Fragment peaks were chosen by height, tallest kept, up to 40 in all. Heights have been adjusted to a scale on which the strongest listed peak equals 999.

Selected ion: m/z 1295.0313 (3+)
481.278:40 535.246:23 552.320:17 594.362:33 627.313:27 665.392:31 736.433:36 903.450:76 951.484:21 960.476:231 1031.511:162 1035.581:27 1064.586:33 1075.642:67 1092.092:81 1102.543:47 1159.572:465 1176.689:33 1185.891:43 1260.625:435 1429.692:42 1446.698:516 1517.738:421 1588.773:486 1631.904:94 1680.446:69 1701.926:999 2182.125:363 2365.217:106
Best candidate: (+57.02)-GPNSITPNILKPDLIAPGVNILAAWTGAAGPTGLASDSR - 30%; else anything else - 70%
Precursor neutral mass: 3882.072 Da
Ions assigned:
ion	m/z
int PGVNI	481.278
y5	535.246
int PGVNIL	594.362
b6	627.313
y9	903.450
b9	951.484
y10	960.476
y11	1031.511
b10	1064.586
y12	1102.543
y13	1159.572
y14	1260.625
y15-17	1429.692
y15	1446.698
y16	1517.738
y17	1588.773
y23	2182.125

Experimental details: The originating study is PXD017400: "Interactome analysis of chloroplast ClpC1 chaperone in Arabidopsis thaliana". The specimen is from Arabidopsis thaliana. The peptides result from digestion with trypsin. The experiment used Q Exactive as its mass spectrometer.